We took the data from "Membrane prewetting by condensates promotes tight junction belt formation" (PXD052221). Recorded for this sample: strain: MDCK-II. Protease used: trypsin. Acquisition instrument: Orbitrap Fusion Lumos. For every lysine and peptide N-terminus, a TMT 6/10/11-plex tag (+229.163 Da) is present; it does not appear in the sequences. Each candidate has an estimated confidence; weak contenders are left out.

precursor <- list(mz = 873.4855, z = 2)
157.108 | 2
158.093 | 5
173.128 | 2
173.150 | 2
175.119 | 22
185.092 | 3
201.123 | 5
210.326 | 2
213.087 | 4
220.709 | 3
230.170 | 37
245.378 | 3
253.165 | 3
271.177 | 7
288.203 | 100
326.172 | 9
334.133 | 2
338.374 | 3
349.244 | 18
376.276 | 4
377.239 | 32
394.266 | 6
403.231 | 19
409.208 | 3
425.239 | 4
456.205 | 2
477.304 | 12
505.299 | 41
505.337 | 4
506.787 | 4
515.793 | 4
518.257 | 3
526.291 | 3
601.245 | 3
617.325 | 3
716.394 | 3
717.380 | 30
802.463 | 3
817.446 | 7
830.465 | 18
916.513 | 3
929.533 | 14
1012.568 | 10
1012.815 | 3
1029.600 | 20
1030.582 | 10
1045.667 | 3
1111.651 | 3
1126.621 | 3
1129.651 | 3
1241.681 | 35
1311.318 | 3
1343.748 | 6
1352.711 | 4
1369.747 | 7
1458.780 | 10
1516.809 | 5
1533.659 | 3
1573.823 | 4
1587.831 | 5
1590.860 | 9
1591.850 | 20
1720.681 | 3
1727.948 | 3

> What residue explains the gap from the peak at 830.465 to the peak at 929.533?
The peaks are 99.068 apart, matching valine (V) with residue mass 99.068.

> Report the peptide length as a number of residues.
The peptide has 13 residues.

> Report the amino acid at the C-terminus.
R = arginine.

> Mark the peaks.
288.20 is y2+, 505.30 is b2+, 230.17 is tag ion, 1241.68 is y11+, 377.24 is b1+, 717.38 is b4+, 175.12 is y1+, 1029.60 is y9+, 403.23 is y3+, 349.24 is a1+, 830.47 is b5+, 929.53 is b6+, 477.30 is a2+, 1030.58 is b7+, 1458.78 is b11+, 1012.57 is b7-H2O+, 326.17 is internal-PDL, 1369.75 is y12+, 817.45 is y7+, 271.18 is y2-NH3+, 1343.75 is b10+, 158.09 is y1-NH3+, 201.12 is internal-VT, 1352.71 is y12-NH3+, 213.09 is internal-PD, 506.79 is y9-NH3++, 425.24 is internal-PDLV, 916.51 is y8+, 617.33 is y5+, 716.39 is y6+, 1129.65 is b8+, 1111.65 is b8-H2O+, 526.29 is internal-PDLVT, 518.26 is y4+, 185.09 is internal-PD-CO, 1126.62 is y10-H2O+, 157.11 is y1-H2O+, 173.13 is internal-VT-CO

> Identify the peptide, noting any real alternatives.
FQPDLVTVVDDLR
Match confidence: near certain

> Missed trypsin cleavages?
No, none.

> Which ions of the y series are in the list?
y1, y2, y3, y4, y5, y6, y7, y8, y9, y11 and y12.

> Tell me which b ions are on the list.
b1, b2, b4, b5, b6, b7, b8, b10 and b11.

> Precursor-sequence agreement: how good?
Error +0.1 ppm vs. calculated m/z 873.4854.